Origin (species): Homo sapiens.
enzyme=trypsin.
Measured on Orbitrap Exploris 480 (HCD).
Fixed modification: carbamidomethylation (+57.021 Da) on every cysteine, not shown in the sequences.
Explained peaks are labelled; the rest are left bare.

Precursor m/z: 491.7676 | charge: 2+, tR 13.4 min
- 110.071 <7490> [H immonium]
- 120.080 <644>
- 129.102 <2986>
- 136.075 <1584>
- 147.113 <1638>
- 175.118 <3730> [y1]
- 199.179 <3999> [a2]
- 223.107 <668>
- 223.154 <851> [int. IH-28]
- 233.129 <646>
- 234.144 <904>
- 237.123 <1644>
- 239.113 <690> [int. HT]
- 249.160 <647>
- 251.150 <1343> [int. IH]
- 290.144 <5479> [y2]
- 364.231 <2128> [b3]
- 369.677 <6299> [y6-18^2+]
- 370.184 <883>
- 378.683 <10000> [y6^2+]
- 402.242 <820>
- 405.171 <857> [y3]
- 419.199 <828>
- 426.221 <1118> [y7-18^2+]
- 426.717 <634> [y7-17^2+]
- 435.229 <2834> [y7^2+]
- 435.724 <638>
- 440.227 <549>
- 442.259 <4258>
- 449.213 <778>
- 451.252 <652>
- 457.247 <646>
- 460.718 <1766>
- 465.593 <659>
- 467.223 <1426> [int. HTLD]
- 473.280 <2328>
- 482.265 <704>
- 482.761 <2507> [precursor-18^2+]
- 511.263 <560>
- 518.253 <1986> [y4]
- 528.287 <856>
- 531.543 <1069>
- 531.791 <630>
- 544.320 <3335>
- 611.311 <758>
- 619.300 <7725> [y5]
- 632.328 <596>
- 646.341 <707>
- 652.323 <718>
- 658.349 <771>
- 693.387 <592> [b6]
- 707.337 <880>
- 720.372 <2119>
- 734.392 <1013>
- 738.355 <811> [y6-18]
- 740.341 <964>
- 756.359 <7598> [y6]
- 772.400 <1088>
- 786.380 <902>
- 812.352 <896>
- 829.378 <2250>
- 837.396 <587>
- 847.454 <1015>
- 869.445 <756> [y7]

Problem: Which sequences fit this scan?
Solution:
  LIHTLDDR	secure

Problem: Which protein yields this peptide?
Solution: Serrate RNA effector molecule homolog (SRRT, Q9BXP5), residues 527 to 534.

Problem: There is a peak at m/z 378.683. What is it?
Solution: That's y6^2+ at m/z 378.683, in other words the last 6 residues (HTLDDR), charge 2+.

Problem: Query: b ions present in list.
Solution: b3 and b6.

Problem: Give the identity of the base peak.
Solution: Peak at m/z 378.683, assigned y6^2+: the last 6 residues (HTLDDR), charge 2+.